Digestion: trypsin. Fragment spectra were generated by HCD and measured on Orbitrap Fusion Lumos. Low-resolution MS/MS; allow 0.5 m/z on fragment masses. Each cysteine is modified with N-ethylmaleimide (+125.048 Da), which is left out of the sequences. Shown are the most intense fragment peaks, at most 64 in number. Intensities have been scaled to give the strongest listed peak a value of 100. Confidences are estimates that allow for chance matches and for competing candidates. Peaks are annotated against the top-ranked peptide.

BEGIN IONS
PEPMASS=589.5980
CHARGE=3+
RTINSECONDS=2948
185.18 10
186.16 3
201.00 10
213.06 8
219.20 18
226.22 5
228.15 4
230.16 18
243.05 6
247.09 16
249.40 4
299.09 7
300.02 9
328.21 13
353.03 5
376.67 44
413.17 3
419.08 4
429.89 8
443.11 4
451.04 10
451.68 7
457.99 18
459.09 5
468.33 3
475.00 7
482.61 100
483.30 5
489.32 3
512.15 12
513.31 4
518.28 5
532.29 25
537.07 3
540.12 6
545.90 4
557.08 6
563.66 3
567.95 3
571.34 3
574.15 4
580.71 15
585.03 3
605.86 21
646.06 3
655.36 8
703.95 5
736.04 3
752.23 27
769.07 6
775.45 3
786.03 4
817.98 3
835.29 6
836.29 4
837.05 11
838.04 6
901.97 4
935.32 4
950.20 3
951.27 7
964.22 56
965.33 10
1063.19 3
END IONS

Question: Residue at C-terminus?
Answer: Lysine, written K.

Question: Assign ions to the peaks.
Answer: 518.28 y4 | 328.21 y5^2 | 752.23 y6 | 376.67 y6^2 | 964.22 y8 | 482.61 y8^2 | 532.29 y9^2 | 605.86 y10^2 | 457.99 b3 | 557.08 b4 | 451.04 b7^2 | 213.06 b2-17 | 540.12 b4-17 | 459.09 b3 M+1 | 965.33 y8 M+1

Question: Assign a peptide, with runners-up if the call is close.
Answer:
#1 DNCVFVPDPHQNEK, probability 99%

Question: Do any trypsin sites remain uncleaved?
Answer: Zero.

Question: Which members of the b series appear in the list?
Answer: b3, b4 and b7.

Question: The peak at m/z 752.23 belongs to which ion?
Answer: At m/z 752.23 the ion is y6, which denotes the last 6 residues (PHQNEK), charge 1+.

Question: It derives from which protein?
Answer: Calcium-activated chloride channel regulator 1 (Clca1, Q9D7Z6), residues 222 to 235.